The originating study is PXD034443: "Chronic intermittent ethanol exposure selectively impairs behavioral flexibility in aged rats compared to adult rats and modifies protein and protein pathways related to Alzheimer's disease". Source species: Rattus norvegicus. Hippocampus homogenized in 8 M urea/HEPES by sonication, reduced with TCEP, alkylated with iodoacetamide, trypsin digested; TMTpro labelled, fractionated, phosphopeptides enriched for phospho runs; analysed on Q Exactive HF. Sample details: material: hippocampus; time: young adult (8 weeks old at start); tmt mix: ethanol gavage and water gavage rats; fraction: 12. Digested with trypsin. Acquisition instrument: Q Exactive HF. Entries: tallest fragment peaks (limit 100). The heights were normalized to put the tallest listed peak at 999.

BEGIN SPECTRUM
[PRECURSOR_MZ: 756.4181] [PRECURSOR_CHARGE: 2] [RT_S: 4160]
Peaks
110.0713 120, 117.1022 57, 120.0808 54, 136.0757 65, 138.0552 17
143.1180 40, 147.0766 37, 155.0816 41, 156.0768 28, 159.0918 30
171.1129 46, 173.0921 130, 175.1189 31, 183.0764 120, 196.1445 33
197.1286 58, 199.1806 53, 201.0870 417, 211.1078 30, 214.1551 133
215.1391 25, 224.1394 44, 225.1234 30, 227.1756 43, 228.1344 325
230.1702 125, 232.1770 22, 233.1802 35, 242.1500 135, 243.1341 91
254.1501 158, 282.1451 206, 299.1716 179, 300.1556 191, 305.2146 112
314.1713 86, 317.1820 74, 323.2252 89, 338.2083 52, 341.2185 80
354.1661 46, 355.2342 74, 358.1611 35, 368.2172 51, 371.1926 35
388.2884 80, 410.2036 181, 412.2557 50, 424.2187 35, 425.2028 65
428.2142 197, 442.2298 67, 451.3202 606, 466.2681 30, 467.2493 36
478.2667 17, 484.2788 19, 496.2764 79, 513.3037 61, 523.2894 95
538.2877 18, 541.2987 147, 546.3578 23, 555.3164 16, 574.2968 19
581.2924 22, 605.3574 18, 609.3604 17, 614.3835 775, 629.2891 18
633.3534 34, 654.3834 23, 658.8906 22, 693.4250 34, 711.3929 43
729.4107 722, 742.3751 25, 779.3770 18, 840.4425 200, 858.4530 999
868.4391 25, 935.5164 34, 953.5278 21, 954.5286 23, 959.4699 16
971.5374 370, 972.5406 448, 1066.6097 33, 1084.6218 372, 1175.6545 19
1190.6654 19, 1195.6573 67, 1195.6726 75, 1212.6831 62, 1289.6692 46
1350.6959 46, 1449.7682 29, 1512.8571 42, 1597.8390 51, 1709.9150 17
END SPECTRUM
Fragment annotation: [(451.3202, "y1"), (614.3835, "y2"), (729.4107, "y3"), (858.4530, "y4"), (971.5374, "y5"), (1084.6218, "y6"), (1212.6831, "y7"), (201.0870, "b2"), (300.1556, "b3"), (428.2142, "b4"), (541.2987, "b5"), (654.3834, "b6"), (711.3929, "y3-18"), (840.4425, "y4-18"), (953.5278, "y5-18"), (1066.6097, "y6-18"), (1195.6573, "y7-17"), (183.0764, "b2-18"), (282.1451, "b3-18"), (410.2036, "b4-18"), (523.2894, "b5-18"), (173.0921, "a2"), (513.3037, "a5"), (143.1180, "internal-AV-28"), (171.1129, "internal-AV"), (199.1806, "internal-LL-28"), (214.1551, "internal-QL-28"), (215.1391, "internal-LE-28"), (225.1234, "internal-LE-18"), (227.1756, "internal-LL"), (228.1344, "internal-VQ"), (242.1500, "internal-QL"), (243.1341, "internal-LE"), (299.1716, "internal-AVQ"), (341.2185, "internal-VQL"), (355.2342, "internal-QLL"), (358.1611, "internal-LED"), (412.2557, "internal-AVQL"), (484.2788, "internal-QLLE"), (136.0757, "imm. Y"), (305.2146, "tag ion"), (954.5286, "y5-18 isotope"), (972.5406, "y5 isotope")]
Candidate peptides: {"EAVQLLEDYK[+304.2071]": "confident"}
Chemical formula: C62[13C]7H111N13[15N]2O22 | Calculated monoisotopic mass: 1510.8204 Da | Intensity explained: 77% | Backbone bonds with an ion: 8 of 9 | From protein: Sideroflexin-5 (Sfxn5, Q8CFD0) | Location: 64-73 | Observed mass: 1510.822 Da | Order not fixed by the main ion series: E1-A2